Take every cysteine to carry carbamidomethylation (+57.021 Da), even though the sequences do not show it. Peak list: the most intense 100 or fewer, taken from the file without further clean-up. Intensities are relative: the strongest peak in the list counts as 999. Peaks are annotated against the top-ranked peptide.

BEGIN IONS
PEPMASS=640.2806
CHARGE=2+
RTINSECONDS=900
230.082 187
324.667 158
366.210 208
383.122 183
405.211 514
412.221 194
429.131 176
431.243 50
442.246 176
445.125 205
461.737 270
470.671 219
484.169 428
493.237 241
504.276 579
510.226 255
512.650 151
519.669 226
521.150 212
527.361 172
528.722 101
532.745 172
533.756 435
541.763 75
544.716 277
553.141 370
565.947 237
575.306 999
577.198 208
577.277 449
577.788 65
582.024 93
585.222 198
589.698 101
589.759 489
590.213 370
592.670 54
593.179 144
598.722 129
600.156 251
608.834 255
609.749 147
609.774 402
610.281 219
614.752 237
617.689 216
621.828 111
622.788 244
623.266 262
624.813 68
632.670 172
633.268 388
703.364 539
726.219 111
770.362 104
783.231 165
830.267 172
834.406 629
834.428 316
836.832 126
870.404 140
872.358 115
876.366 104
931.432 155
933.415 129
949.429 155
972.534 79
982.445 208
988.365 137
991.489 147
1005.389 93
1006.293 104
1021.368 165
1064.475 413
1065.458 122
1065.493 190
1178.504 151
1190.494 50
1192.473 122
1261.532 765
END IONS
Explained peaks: 575.306 y5, 834.406 y7, 504.276 y4, 703.364 y6, 405.211 y3, 589.759 y10 2+, 1064.475 y9, 577.198 b5, 429.131 b4-NH3, 532.745 y9 2+, 931.432 y8-H2O, 949.429 y8, 1178.504 y10
Likeliest peptide: TNDDMQAVQ(+0.98)TR (secure, 98%)
Modified residues: deamidation on Q9; Molecular formula: C49H82N16O22S; Theoretical neutral mass: 1278.5510 Da; Precursor error: -3.4 ppm; Explained intensity: 28%; Species: Caulobacter vibrioides; Precursor neutral mass: 1278.547 Da; Order not shown by the fragments: Q9-R11

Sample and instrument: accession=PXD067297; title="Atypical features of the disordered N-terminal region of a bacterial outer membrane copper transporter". Species of origin: Caulobacter vibrioides NA1000. Sample details: strain: NA1000; medium: PYE. Digestion of the proteins employed trypsin. MS instrument: timsTOF Pro.